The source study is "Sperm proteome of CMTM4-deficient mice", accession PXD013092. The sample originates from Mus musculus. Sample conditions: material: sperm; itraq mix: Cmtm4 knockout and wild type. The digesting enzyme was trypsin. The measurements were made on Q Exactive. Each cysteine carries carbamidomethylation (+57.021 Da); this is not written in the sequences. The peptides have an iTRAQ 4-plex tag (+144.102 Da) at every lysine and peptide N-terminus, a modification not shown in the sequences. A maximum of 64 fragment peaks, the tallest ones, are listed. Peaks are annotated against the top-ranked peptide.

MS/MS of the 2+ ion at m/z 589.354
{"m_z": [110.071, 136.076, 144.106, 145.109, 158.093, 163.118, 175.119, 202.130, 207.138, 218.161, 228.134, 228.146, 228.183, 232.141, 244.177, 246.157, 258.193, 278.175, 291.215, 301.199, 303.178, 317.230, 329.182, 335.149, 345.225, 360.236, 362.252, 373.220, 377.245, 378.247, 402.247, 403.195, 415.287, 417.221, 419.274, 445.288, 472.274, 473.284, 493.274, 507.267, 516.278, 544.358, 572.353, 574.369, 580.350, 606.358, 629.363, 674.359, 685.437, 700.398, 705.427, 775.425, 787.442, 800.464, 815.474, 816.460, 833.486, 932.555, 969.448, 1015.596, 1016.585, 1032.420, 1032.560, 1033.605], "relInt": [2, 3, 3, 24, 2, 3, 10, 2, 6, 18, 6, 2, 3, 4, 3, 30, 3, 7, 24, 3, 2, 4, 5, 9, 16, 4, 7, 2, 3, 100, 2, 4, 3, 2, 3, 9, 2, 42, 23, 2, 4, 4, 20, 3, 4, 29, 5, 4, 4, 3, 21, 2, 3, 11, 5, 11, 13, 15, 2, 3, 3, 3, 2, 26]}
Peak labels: 291.215 y(1) +K; 378.247 y(2) +S; 493.274 y(3) +D; 606.358 y(4) +L; 705.427 y(5) +V; 833.486 y(6) +Q; 932.555 y(7) +V; 246.157 b(1) +T; 345.225 b(2) +V; 473.284 b(3) +Q; 572.353 b(4) +V; 685.437 b(5) +L; 800.464 b(6) +D; 360.236 y(2)-H2O; 815.474 y(6)-H2O; 816.460 y(6)-NH3; 218.161 a(1); 317.230 a(2); 445.288 a(3); 544.358 a(4); 580.350 parent-H2O^2; 228.134 internal VQ; 145.109 cleaved tag
Rank 1: TVQVLDSK, 0.99
Mods: only the fixed ones
Elemental formula: C46[13C]6H92N12[15N]2O16
Explained intensity: 72%
Bond coverage: 7 of 7
Source protein: Dynein axonemal intermediate chain 4 (Dnai4, E9PYY5)